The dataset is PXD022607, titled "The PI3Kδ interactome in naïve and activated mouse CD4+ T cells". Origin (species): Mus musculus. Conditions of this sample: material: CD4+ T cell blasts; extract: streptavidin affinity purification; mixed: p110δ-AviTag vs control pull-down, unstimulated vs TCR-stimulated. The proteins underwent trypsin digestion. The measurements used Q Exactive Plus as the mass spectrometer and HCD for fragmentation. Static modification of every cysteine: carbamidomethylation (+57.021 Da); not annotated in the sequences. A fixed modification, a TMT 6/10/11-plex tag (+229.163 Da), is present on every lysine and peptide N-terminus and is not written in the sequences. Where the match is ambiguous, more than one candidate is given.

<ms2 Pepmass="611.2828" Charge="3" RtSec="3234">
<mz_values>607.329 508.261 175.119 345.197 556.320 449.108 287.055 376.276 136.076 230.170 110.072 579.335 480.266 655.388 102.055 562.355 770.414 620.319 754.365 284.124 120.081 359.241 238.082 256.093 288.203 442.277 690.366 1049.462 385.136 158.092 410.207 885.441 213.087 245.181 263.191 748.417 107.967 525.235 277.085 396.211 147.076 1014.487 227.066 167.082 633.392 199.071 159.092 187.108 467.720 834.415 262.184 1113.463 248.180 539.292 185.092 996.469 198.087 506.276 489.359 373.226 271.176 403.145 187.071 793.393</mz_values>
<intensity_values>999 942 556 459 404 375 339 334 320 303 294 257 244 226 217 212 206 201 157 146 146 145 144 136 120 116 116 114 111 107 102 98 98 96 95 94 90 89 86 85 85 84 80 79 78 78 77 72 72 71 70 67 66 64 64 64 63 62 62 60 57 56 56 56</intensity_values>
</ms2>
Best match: DYVM(+15.99)EDDVNM(+15.99)AIR 99%
Modified residues: oxidation on M4 and oxidation on M10; Elemental formula: C73[13C]4H123N18[15N]O28S2
Assignments:
| m/z | ion |
|---|---|
| 175.119 | y1 |
| 288.203 | y2 |
| 359.241 | y3 |
| 506.276 | y4 |
| 620.319 | y5 |
| 834.415 | y7 |
| 345.197 | b1 |
| 508.261 | b2 |
| 607.329 | b3 |
| 754.365 | b4 |
| 1113.463 | b7 |
| 158.092 | y1-NH3 |
| 271.176 | y2-NH3 |
| 442.277 | y4-CH4SO |
| 556.320 | y5-CH4SO |
| 655.388 | y6-CH4SO |
| 770.414 | y7-CH4SO |
| 885.441 | y8-CH4SO |
| 1014.487 | y9-CH4SO |
| 690.366 | b4-CH4SO |
| 1049.462 | b7-CH4SO |
| 480.266 | a2 |
| 579.335 | a3 |
| 277.085 | internal-M(+15.99)E |
| 102.055 | imm(E) |
| 136.076 | imm(Y) |
| 230.170 | tag ion |